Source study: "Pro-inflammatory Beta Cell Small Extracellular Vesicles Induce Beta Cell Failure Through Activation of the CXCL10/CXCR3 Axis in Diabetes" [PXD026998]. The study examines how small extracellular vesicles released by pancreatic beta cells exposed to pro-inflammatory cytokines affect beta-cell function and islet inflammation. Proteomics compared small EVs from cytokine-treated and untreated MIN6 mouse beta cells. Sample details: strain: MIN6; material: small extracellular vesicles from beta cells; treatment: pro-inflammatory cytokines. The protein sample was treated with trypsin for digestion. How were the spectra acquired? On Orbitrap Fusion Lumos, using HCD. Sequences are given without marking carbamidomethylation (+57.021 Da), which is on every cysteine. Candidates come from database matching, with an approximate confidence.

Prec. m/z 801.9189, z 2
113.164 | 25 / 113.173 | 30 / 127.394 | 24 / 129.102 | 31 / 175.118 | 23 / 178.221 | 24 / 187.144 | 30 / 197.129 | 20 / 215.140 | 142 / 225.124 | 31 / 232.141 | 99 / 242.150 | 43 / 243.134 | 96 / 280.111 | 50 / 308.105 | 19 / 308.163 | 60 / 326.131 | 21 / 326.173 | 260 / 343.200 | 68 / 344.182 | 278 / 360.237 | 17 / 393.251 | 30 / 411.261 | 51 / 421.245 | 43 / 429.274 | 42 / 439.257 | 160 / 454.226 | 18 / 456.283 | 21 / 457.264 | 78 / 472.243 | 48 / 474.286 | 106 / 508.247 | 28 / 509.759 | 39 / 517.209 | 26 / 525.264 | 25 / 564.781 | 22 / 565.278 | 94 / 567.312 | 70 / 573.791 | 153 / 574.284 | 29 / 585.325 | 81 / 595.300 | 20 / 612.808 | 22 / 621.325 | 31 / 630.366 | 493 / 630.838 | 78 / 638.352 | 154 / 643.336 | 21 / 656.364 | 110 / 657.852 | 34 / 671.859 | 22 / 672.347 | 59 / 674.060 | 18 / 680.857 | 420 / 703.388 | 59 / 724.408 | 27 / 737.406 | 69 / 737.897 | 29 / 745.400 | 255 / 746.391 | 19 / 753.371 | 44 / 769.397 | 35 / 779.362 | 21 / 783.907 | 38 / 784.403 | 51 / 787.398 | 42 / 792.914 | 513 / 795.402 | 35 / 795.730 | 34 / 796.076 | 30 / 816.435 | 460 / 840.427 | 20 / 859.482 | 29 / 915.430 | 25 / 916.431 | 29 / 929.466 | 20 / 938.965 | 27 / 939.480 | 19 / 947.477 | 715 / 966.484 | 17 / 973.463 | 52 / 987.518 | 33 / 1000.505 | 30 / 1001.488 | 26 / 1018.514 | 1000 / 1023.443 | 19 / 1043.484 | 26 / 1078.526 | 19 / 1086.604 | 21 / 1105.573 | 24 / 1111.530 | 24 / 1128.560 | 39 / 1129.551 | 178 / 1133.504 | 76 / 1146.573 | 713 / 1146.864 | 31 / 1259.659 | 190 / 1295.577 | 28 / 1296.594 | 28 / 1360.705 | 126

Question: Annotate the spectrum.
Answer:
y1: 175.118
y2: 232.141
y3: 360.237
y4: 474.286
y6: 630.366
y7: 745.400
y8: 816.435
y9: 947.477
y10: 1018.514
y10^2: 509.759
y11: 1146.573
y11^2: 573.791
y12: 1259.659
y13: 1360.705
y13^2: 680.857
y14^2: 737.406
b2: 243.134
b3: 344.182
b4: 457.264
b5: 585.325
b6: 656.364
b7: 787.398
b9: 973.463
b11: 1129.551
y9-H2O: 929.466
y10-H2O: 1000.505
y10-NH3: 1001.488
y11-H2O: 1128.560
y11-H2O^2: 564.781
y11-NH3^2: 565.278
y12-H2O^2: 621.325
y13-H2O^2: 671.859
y13-NH3^2: 672.347
b2-H2O: 225.124
b3-H2O: 326.173
b4-H2O: 439.257
b5-H2O: 567.312
b6-H2O: 638.352
b7-H2O: 769.397
b8-H2O: 840.427
a2: 215.140
a4: 429.274
prec-H2O^2: 792.914
int. LQ: 242.150
int. TLQ: 343.200
int. LTLQ: 456.283

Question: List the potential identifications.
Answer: ELTLQAMADGVNKGR
P(correct): 99%
Alternatives: none close

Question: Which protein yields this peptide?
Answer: Neuroendocrine convertase 2 (Pcsk2, P21661), residues 282 to 296.

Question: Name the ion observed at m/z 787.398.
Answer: It is b7 at m/z 787.398: the first 7 residues (ELTLQAM), charge 1+.

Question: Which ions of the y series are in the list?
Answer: y1, y2, y3, y4, y6, y7, y8, y9, y10, y11, y12, y13 and y14.